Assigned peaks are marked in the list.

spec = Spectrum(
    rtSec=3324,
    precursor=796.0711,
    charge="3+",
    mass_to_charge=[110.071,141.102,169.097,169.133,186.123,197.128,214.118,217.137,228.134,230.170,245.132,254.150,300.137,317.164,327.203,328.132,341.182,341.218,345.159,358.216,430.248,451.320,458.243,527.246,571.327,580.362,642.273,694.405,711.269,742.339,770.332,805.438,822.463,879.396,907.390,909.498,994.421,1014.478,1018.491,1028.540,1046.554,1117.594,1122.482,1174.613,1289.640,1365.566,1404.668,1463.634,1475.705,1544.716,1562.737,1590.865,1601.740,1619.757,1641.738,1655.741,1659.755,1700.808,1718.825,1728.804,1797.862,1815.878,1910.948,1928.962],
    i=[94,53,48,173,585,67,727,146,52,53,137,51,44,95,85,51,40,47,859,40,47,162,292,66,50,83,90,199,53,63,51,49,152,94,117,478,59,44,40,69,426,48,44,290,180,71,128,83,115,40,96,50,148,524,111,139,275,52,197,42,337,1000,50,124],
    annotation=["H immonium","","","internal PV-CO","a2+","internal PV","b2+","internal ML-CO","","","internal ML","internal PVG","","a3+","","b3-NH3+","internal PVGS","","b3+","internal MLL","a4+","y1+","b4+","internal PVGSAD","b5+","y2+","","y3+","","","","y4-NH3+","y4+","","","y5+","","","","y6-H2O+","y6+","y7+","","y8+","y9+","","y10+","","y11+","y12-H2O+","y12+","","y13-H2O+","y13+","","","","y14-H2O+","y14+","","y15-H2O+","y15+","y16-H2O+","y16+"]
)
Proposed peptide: NVMLLPVGSADDGAHSQNEK(+304.21) - 0.99
Modifications: a TMTpro tag on K20 | Chemical formula: C94[13C]7H165N27[15N]2O35S | Monoisotopic mass: 2385.1919 Da | Error: -0.2 ppm | Bond coverage: 18 of 19 | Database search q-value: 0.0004 | Observed mass: 2385.191 Da

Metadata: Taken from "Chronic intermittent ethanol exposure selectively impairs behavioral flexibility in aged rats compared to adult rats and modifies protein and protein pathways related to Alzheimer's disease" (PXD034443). Organism(s): Rattus norvegicus. For digestion, trypsin was used. Spectrometer: Q Exactive HF.